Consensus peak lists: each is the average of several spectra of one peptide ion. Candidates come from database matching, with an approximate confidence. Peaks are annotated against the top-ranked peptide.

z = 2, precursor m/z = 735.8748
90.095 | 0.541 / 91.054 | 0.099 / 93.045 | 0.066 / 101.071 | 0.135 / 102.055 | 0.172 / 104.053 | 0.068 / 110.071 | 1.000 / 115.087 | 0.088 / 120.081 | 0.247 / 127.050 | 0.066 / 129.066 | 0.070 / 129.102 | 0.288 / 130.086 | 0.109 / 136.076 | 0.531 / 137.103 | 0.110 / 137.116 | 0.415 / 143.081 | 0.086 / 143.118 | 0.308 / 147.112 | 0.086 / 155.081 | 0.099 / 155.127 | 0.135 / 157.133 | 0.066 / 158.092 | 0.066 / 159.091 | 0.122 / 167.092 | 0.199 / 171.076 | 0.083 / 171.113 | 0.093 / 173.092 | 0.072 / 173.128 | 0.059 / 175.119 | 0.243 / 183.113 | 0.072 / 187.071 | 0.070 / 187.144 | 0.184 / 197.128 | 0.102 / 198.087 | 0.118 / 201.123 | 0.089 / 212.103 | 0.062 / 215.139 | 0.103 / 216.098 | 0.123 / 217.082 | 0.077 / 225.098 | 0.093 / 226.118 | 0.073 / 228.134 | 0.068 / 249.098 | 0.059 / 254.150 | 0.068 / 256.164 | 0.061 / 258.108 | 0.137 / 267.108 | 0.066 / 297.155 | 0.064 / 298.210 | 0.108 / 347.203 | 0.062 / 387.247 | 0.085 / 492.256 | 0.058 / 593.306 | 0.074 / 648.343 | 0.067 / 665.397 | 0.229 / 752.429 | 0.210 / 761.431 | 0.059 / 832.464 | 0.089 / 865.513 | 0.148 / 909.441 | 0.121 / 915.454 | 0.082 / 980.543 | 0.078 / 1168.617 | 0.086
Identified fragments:
- 101.07: Q immonium
- 127.05: b2-H2O
- 198.09: b3-H2O
- 216.10: b3
- 256.16: y2
- 665.40: y6
- 752.43: y7
- 865.51: y8
- 980.54: y9
- 1168.62: y11
Call: GSASSTDLSPQAIAR[Label:13C(6)15N(4)]
P(correct): 90%
Calculated mass: 1469.7350 Da
Bonds covered: 7 of 14
Protein match: Metalloprotease PmbA (pmbA, P0AFK0)
Protein's organism: Escherichia coli
Order taken from the database: G1-A3, S5-T6, P10-I13, A14-R15

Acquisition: The sample comes from Escherichia coli. The spectra were recorded with HCD fragmentation.